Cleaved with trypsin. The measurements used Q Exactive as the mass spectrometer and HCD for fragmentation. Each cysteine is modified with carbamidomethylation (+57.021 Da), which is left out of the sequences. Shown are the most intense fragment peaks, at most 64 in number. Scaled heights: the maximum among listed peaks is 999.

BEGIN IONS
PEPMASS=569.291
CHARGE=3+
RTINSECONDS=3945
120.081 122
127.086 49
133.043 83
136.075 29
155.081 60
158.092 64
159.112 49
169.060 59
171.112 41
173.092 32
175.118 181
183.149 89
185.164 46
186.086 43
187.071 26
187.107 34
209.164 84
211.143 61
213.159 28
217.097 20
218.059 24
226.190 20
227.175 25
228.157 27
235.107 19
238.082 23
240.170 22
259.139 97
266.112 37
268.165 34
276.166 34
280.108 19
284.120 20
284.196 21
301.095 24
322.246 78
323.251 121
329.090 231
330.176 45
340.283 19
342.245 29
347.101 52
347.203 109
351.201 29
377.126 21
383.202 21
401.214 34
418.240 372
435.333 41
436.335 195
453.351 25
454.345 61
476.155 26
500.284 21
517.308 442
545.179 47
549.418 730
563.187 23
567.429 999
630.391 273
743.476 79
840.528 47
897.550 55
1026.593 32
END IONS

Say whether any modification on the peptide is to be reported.
None to report.

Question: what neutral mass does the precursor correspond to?
Applying (m/z − 1.00728) × 3 yields 1704.851 Da.

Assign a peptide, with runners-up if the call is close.
EGCFSVEGPLLVAATR, very strong, 99%

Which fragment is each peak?
imm. F (120.081), GP-CO internal (127.086), imm. C(cam) (133.043), GP internal (155.081), y1-NH3 (158.092), SV-CO internal (159.112), b2-H2O (169.060), VA internal (171.112), AT internal (173.092), y1 (175.118), PL-CO internal (183.149), LV-CO internal (185.164), b2 (187.071), SV internal (187.107), PL internal (211.143), LV internal (213.159), FS-H2O internal (217.097), GC internal (218.059), LL internal (227.175), FS internal (235.107), y2-NH3 (259.139), GPL internal (268.165), y2 (276.166), LVA internal (284.196), b3-H2O (329.090), y3-NH3 (330.176), b3 (347.101), y3 (347.203), y4-NH3 (401.214), y4 (418.240), b4-H2O (476.155), y5-NH3 (500.284), y5 (517.308), b5-H2O (563.187), y6 (630.391), y7 (743.476), y8 (840.528), y9 (897.550), y10 (1026.593)

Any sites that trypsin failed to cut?
None present.

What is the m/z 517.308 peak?
For m/z 517.308, the assignment is y5: the last 5 residues (VAATR), charge 1+.